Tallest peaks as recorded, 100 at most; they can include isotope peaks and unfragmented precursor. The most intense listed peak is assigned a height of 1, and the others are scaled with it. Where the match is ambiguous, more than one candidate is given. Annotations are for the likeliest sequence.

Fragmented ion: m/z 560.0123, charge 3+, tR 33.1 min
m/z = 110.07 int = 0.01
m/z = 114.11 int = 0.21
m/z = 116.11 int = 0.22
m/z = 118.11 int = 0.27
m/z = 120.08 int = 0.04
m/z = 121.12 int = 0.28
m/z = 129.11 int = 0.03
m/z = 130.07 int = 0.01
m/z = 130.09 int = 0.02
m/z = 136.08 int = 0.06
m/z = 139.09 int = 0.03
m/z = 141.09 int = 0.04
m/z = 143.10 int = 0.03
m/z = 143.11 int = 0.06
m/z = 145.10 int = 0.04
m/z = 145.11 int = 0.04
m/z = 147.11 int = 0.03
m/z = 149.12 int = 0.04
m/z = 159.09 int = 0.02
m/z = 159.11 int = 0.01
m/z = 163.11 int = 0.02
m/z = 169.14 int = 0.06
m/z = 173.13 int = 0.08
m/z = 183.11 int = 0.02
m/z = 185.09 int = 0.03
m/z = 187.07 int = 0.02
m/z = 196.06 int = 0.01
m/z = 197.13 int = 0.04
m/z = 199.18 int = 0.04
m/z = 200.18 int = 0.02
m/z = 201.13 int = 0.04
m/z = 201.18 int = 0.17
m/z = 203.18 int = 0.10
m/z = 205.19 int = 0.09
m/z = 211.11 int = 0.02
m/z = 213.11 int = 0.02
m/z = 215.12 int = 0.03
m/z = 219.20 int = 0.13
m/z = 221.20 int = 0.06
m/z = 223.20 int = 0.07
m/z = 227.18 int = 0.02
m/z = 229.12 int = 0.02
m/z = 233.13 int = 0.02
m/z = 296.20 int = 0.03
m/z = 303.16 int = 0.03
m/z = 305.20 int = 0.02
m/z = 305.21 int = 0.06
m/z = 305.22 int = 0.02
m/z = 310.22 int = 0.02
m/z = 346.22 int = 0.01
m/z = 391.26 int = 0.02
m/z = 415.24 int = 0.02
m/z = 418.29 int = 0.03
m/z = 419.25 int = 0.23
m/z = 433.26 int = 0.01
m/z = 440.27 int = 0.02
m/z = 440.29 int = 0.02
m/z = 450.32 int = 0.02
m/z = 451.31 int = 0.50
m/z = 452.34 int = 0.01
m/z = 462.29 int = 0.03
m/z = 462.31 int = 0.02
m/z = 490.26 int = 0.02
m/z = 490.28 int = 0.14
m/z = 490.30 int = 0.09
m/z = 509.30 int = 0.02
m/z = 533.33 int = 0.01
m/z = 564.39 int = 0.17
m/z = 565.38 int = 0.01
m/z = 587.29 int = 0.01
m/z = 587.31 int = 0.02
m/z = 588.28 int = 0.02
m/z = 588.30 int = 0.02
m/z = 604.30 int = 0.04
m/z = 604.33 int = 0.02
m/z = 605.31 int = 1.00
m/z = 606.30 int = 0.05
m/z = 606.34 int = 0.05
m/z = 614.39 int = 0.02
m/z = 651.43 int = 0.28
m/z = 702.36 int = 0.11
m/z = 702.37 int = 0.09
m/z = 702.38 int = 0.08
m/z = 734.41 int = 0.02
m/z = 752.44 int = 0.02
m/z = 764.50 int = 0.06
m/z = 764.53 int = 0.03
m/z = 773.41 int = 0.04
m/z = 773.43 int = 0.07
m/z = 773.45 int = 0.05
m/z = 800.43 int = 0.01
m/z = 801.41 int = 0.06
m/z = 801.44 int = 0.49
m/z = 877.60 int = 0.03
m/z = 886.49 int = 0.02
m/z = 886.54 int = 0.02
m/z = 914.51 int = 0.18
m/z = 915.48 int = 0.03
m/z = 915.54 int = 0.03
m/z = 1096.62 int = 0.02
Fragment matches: y1 +K[+304.2054] (451.31), y2 +L (564.39), y3 +S (651.43), y4 +I (764.53), y5 +L (877.60), b1 +[+304.2054]-N (419.25), b2 +A (490.30), b3 +D (605.31), b4 +P (702.37), b5 +V (801.44), b6 +L (914.51), b3-H2O (587.31), b3-NH3 (588.30), b8-H2O (1096.62), a1 (391.26), a2 (462.29), int AD (187.07), tag ion (305.21), reporter ion (114.11), reporter ion (116.11), reporter ion (118.11)
Possible sequences:
1) [+304.2054]-NADPVLISLK[+304.2054], probability 0.99
Modifications: an iTRAQ 8-plex tag on the N-terminus and an iTRAQ 8-plex tag on K10
Formula: C62[13C]14H132N18[15N]2O21
Monoisotopic mass: 1677.0286 Da
Error: -8.1 ppm
Share of listed intensity explained: 56%
Backbone bonds with an ion: 9 of 9
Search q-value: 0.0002
Measured neutral mass: 1677.015 Da
Stretches of unproven order: none

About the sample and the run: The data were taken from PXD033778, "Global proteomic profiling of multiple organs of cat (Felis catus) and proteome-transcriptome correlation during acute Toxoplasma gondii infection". Organism: Felis catus. Recorded for this sample: time: 7 days post-infection. The peptides come from proteins digested with trypsin. The instrument used was TripleTOF 5600.